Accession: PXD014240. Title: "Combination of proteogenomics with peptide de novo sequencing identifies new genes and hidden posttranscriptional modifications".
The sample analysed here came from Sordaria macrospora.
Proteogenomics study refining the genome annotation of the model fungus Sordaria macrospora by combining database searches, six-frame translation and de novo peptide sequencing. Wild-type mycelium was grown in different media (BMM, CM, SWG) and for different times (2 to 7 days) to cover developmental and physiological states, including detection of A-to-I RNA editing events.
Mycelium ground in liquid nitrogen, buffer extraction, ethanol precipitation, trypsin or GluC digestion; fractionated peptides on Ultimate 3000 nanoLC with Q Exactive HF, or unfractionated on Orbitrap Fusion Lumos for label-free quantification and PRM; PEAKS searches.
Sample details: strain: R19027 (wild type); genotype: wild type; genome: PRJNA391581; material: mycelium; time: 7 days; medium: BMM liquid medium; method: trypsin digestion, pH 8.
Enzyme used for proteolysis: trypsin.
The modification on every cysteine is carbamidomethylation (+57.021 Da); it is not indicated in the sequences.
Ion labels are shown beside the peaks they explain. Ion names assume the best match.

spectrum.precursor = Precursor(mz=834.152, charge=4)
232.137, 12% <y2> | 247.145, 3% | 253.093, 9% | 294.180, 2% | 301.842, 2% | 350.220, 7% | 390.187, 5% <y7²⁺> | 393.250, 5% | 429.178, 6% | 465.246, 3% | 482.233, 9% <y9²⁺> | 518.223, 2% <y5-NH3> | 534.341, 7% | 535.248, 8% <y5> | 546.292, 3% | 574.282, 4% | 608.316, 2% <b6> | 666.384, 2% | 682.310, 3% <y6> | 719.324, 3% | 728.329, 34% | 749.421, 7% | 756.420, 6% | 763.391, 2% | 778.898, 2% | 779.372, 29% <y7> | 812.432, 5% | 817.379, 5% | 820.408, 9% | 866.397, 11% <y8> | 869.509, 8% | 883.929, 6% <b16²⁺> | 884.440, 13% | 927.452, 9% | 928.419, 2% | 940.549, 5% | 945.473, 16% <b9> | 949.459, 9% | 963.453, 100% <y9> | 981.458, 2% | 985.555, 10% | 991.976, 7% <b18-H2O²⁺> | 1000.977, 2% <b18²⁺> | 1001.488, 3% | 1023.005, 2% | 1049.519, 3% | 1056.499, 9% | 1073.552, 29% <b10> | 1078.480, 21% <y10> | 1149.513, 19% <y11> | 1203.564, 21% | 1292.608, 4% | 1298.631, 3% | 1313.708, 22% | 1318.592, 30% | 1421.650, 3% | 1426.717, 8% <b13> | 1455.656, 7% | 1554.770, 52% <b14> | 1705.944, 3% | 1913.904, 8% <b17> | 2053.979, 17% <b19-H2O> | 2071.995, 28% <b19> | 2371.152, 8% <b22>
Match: TN(-17.03)GRPVLSHQPQQQPDFSAIADPSPFTSDGR, 65%; else something else, 35%
Neutral mass: 3332.579 Da